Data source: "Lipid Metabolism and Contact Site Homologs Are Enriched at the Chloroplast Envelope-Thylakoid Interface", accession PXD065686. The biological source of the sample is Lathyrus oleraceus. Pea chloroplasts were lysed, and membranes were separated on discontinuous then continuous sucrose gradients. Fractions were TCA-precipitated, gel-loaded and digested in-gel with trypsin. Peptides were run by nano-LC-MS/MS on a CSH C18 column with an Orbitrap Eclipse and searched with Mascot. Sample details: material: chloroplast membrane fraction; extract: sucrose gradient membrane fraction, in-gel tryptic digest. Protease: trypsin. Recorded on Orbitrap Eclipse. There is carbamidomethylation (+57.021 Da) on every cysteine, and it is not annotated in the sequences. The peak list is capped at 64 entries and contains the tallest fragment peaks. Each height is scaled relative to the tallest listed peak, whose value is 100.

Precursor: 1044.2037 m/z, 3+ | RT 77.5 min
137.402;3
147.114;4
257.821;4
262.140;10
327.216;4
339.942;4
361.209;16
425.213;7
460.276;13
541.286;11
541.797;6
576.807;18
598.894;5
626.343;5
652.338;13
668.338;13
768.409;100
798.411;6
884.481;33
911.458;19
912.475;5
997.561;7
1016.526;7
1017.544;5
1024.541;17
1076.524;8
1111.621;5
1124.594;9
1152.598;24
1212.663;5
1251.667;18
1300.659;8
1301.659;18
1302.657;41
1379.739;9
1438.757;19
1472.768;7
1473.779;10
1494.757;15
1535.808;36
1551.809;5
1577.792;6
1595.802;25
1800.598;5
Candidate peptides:
* VARPEDGSVLGAVQDTPPETNLPNNVVVDK (99%)
Modified residues: none; Error: -1.6 ppm; Share of listed intensity explained: 75%; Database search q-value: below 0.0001; Source protein: Gamma carbonic anhydrase 1 (KIW84_024584, A0A9D4YGX2); Neutral mass: 3129.589 Da
Interpreted peaks:
137.402;3 "unknown"
147.114;4 "y1"
257.821;4 "unknown"
262.140;10 "y2"
327.216;4 "b3"
339.942;4 "unknown"
361.209;16 "y3"
425.213;7 "internal PNNV"
460.276;13 "y4"
541.286;11 "b11^2"
541.797;6 "unknown"
576.807;18 "b12^2"
598.894;5 "unknown"
626.343;5 "b13^2"
652.338;13 "unknown"
668.338;13 "b6"
768.409;100 "y14^2"
798.411;6 "b16^2"
884.481;33 "y8"
911.458;19 "b9"
912.475;5 "unknown"
997.561;7 "y9"
1016.526;7 "y19-H2O^2"
1017.544;5 "unknown"
1024.541;17 "b10"
1076.524;8 "unknown"
1111.621;5 "y10"
1124.594;9 "unknown"
1152.598;24 "b12"
1212.663;5 "y11"
1251.667;18 "b13"
1300.659;8 "unknown"
1301.659;18 "unknown"
1302.657;41 "unknown"
1379.739;9 "b14"
1438.757;19 "y13"
1472.768;7 "unknown"
1473.779;10 "unknown"
1494.757;15 "b15"
1535.808;36 "y14"
1551.809;5 "unknown"
1577.792;6 "b16-H2O"
1595.802;25 "b16"
1800.598;5 "unknown"